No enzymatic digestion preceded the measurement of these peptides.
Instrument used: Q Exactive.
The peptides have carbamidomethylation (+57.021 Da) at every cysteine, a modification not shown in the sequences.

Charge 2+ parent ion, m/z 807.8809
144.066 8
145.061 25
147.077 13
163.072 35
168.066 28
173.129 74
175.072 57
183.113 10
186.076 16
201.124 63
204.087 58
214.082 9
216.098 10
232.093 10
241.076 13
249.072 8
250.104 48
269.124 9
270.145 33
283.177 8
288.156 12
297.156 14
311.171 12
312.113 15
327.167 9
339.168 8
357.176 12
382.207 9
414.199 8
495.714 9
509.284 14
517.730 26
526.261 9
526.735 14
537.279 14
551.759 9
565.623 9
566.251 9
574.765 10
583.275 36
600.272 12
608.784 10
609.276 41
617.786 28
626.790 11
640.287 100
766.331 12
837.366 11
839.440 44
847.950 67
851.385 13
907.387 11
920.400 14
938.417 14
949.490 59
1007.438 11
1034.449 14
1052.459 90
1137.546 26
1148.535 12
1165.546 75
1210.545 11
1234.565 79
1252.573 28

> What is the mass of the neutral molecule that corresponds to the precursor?
1613.747 Da, the result of (m/z minus 1.00728) times 2.

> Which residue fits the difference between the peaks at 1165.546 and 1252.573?
gap=87.027; residue=serine (S); residue mass=87.032

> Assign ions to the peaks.
- b6+, 640.29
- b10+, 1052.46
- b12-H2O+, 1234.57
- b11+, 1165.55
- int. SI-CO, 173.13
- int. SI, 201.12
- int. SS, 175.07
- y3+, 250.10
- b11++, 583.28
- y2+, 163.07
- int. SLS-H2O, 270.15
- b12+, 1252.57
- b12-H2O++, 617.79
- b10-H2O++, 517.73
- a11+, 1137.55
- y2-H2O+, 145.06
- b9-H2O+, 920.40
- b10++, 526.74
- b10-H2O+, 1034.45
- b9+, 938.42
- int. SS-CO, 147.08
- b8+, 851.39
- int. SLS, 288.16
- b12++, 626.79
- y3-H2O+, 232.09
- b11-NH3++, 574.77
- int. SI-H2O, 183.11
- int. PNSNL, 526.26

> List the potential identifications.
ASIAHCPNSNLSLSSG
How sure: 0.99
Other candidates: -

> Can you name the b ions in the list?
b6, b8, b9, b10, b11 and b12.

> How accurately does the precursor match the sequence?
Taking 807.8807 as the calculated m/z, the error equals +0.3 ppm.

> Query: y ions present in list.
y2 and y3.

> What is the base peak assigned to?
The ion b6+ gives the peak at m/z 640.287; it corresponds to the first 6 residues (ASIAHC), charge 1+.